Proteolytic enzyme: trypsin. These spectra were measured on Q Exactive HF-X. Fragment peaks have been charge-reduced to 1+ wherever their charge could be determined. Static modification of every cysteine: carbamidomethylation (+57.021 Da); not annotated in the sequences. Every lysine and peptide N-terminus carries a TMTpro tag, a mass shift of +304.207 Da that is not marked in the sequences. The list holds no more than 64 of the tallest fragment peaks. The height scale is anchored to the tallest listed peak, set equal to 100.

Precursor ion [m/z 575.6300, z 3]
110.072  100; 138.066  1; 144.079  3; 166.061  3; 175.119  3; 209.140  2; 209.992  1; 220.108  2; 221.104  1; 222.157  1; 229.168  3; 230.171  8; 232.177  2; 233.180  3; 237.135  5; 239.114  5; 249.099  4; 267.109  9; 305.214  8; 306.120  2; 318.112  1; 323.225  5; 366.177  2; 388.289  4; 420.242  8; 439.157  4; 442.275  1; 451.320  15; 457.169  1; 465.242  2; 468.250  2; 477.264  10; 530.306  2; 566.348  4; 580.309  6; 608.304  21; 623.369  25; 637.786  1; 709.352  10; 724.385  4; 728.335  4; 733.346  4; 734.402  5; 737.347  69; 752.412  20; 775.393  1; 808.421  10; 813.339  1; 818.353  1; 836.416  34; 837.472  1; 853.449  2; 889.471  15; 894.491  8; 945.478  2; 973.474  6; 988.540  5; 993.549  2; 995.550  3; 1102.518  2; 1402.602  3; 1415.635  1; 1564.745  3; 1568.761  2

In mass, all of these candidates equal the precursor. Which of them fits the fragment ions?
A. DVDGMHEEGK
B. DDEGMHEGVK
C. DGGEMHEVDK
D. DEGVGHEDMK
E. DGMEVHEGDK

Answer: E

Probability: 0.99
What each peak is:
451.320  y1
566.348  y2
623.369  y3
752.412  y4
889.471  y5
988.540  y6
420.242  b1
477.264  b2
608.304  b3
737.347  b4
836.416  b5
973.474  b6
1102.518  b7
637.786  b9++
734.402  y4-H2O
580.309  a3
709.352  a4
808.421  a5
945.478  a6
209.140  internal VH-CO
237.135  internal VH
239.114  internal HE-CO
249.099  internal HE-H2O
267.109  internal HE
318.112  internal GME
366.177  internal EVH
439.157  internal HEGD
110.072  Imm-H
305.214  cleaved tag